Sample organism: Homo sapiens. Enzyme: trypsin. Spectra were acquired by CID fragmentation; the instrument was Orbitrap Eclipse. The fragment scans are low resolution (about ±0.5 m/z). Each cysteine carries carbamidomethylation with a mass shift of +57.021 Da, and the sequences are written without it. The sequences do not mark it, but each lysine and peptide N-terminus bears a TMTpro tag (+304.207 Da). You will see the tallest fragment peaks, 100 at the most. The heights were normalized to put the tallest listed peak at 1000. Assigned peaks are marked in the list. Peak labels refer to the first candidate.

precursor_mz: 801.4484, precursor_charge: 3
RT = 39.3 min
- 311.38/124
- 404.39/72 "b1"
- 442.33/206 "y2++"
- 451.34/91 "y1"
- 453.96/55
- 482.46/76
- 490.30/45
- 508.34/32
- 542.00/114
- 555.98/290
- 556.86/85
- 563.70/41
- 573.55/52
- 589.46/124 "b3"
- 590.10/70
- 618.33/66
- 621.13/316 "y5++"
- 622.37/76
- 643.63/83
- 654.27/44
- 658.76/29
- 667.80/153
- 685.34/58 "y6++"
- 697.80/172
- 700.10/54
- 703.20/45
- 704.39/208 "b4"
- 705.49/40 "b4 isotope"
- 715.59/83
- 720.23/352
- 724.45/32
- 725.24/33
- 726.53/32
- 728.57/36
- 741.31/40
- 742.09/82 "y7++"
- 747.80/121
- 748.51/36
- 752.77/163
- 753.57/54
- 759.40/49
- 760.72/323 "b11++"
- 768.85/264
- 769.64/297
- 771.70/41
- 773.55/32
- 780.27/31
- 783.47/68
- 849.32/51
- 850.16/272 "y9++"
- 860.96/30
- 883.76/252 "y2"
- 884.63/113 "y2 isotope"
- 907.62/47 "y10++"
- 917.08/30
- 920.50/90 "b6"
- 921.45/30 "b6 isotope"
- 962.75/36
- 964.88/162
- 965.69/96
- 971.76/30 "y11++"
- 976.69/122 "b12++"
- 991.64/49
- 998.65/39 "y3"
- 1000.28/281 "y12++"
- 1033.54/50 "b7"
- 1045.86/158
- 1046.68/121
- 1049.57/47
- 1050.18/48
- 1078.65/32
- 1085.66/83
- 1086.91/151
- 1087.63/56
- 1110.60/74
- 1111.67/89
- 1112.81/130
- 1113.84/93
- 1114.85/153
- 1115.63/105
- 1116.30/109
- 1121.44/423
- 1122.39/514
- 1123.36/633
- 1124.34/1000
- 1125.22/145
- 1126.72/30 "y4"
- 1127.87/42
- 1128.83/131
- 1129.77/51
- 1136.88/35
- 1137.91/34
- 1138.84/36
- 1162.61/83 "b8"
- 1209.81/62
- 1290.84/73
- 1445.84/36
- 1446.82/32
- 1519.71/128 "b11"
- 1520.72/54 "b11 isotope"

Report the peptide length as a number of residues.
Residues: 13.

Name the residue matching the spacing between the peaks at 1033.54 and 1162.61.
The residue matching the gap of 129.07 is glutamate (E), residue mass 129.04.

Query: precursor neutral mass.
Using (m/z − 1.00728) × 3, the mass is 2401.323 Da.

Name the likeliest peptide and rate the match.
VGQDSELENQDKK (prob. 99%)

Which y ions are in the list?
y1, y2, y3, y4, y5, y6, y7, y9, y10, y11 and y12.